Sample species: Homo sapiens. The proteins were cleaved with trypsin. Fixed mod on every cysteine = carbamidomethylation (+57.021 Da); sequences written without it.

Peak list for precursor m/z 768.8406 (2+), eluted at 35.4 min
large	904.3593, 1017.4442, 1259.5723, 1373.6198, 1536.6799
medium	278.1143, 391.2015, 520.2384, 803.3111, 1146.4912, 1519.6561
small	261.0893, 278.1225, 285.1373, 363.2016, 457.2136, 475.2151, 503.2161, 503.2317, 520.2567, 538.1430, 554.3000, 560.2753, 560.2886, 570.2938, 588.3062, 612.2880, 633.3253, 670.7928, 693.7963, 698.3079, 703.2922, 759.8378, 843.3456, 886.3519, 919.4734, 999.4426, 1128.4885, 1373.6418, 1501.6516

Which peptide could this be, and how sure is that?
YNLELTY(+79.97)EHFK - almost certain

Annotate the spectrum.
{"560.2886": "y4", "803.3111": "y5", "904.3593": "y6", "1017.4442": "y7", "1146.4912": "y8", "1259.5723": "y9", "1373.6198": "y10", "278.1143": "b2", "391.2015": "b3", "520.2384": "b4", "633.3253": "b5", "886.3519": "y6-H2O", "999.4426": "y7-H2O", "1128.4885": "y8-H2O", "261.0893": "b2-NH3", "503.2161": "b4-NH3", "363.2016": "a3", "759.8378": "precursor-H2O²⁺", "1536.6799": "precursor", "285.1373": "int(HF)"}

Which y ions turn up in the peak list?
y4, y5, y6, y7, y8, y9 and y10.

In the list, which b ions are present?
b2, b3, b4 and b5.

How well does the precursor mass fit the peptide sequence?
Since the calculated m/z is 768.8422, the error works out to -2.0 ppm.